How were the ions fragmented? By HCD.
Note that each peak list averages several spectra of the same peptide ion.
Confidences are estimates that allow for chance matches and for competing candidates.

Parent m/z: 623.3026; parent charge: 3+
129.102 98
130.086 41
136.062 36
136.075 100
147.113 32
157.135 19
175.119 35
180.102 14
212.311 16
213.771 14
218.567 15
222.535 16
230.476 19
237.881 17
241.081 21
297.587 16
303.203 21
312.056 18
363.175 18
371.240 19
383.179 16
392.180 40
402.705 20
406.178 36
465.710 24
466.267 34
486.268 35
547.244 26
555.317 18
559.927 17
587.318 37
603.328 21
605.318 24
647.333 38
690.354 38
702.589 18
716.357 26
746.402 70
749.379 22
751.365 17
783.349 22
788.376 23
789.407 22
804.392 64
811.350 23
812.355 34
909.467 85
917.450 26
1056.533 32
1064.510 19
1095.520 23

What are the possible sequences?
* RITN(+0.98)TEGGSFNSHYGVK, probability 0.99

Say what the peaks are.
y1-H2O 129.102, y1-NH3 130.086, immonium Y 136.075, y1 147.113, y3 303.203, b3 371.240, y7++ 402.705, GSFN internal 406.178, y4 466.267, b4 486.268, b5 587.318, y5 603.328, y6 690.354, b6 716.357, b14++ 783.349, y7 804.392, b9 917.450, b10 1064.510, y10 1095.520

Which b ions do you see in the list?
b3, b4, b5, b6, b9, b10 and b14.

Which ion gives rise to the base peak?
You are looking at immonium Y at m/z 136.075, which corresponds to the immonium ion of tyrosine.

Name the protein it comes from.
Metalloprotease PmbA (pmbA, P0AFK0), residues 154 to 170.

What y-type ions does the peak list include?
y1, y3, y4, y5, y6, y7 and y10.